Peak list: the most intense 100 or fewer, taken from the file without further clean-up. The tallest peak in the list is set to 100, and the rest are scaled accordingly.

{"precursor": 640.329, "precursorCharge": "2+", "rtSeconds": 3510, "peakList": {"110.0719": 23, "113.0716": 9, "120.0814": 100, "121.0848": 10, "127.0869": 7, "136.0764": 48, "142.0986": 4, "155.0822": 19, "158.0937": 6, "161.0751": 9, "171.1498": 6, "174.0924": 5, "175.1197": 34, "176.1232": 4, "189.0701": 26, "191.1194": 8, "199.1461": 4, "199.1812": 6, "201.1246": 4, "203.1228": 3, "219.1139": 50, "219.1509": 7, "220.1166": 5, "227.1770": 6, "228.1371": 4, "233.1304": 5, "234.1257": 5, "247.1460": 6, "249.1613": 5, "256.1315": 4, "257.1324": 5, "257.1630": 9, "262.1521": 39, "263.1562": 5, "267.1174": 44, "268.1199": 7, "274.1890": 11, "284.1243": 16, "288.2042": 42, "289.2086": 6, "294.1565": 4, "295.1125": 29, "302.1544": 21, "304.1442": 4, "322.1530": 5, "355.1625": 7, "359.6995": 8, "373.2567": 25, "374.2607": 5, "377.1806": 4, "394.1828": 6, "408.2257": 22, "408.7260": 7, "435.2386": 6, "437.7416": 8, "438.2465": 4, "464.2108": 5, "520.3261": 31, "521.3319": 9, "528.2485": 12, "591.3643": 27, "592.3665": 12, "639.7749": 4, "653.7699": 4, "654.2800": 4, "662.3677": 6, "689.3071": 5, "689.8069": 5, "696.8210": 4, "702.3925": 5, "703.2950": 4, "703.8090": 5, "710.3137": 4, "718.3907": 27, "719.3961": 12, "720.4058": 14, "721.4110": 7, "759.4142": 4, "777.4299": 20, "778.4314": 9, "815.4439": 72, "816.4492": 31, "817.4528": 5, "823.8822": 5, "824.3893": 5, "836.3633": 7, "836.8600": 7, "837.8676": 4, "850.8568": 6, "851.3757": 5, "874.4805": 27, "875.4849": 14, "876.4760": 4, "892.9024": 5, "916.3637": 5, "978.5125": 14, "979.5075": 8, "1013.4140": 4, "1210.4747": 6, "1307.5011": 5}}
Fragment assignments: 175.1197 y1 +R; 288.2042 y2 +I; 718.3907 y6; 359.6995 y6++; 815.4439 y7 +P; 408.2257 y7++; 978.5125 y8 +Y; 189.0701 b2 +GM; 302.1544 b3 +I; 158.0937 y1-NH3; 161.0751 a2; 528.2485 PPFAD internal; 120.0814 imm F; 136.0764 imm Y; 121.0848 imm F isotope; 176.1232 y1 isotope; 289.2086 y2 isotope; 408.7260 y7++ isotope; 719.3961 y6 isotope; 816.4492 y7 isotope; 817.4528 y7 2nd isotope; 979.5075 y8 isotope
Peptide call: GMIYPPFADIR - 99%
Chemical formula: C60H90N14O15S
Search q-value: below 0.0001
Measured neutral mass: 1278.643 Da
Order not fixed by the main ion series: G1-M2, P6-D9

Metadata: Protein digestion was performed with trypsin. Spectra were acquired by HCD fragmentation.